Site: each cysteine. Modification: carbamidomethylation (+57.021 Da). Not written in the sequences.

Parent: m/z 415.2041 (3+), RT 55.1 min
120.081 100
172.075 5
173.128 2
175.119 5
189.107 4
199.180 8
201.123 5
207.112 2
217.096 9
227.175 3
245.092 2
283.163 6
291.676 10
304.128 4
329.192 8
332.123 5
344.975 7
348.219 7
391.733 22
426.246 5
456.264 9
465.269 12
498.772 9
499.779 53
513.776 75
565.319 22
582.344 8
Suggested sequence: FS(ph)FSLPRPGR (almost certain)
Elemental formula: C54H83N16O16P
Monoisotopic mass: 1242.5911 Da
Mass error: -0.5 ppm
Backbone bonds with an ion: 6 of 9
Protein's organism: Homo sapiens
Observed mass: 1242.590 Da
Order not shown by the fragments: F1-S2, P6-R7, P8-G9
Peak identities:
120.08  imm(F)
173.13  internal SL-CO
175.12  y1
201.12  internal SL
217.10  b2-H3PO4
283.16  y5-NH3++
291.68  y5++
329.19  y3
348.22  y6++
391.73  y7++
456.26  y8-H2O++
465.27  y8++
499.78  y9-H3PO4++
565.32  y5-NH3
582.34  y5

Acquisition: The biological material was derived from Homo sapiens. Sample conditions: material: cancer cell line. Digestion of the proteins employed trypsin. Instrument = Q Exactive Plus.